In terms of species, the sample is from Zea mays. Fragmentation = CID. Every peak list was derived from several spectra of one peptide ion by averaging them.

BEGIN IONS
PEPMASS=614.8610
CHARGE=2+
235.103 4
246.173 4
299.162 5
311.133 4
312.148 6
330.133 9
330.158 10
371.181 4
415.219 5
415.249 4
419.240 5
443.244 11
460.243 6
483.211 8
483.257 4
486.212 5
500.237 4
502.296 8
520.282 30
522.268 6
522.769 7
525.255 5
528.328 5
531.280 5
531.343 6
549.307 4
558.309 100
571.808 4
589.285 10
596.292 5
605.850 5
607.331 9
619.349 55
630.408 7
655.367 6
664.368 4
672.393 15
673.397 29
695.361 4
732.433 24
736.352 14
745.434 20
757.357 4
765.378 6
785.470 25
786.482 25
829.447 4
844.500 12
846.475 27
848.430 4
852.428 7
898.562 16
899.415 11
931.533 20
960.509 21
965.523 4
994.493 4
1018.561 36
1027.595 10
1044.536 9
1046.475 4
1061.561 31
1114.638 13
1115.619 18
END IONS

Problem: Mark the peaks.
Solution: 531.343 [y5] | 630.408 [y6] | 745.434 [y7] | 844.500 [y8] | 931.533 [y9] | 1018.561 [y10] | 1115.619 [y11] | 558.309 [y11^2] | 549.307 [y11-18^2] | 852.428 [b9-18] | 965.523 [b10-18] | 605.850 [parent-18^2] | 371.181 [internal PSSV] | 486.212 [internal PSSVD]

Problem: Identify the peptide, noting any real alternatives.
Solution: IPSSVDVATLVK
Confidence: very high

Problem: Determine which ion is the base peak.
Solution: The ion y11^2 gives the peak at m/z 558.309; it corresponds to the last 11 residues (PSSVDVATLVK), charge 2+.

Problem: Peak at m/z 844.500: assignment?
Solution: m/z 844.500 represents y8, namely the last 8 residues (VDVATLVK), charge 1+.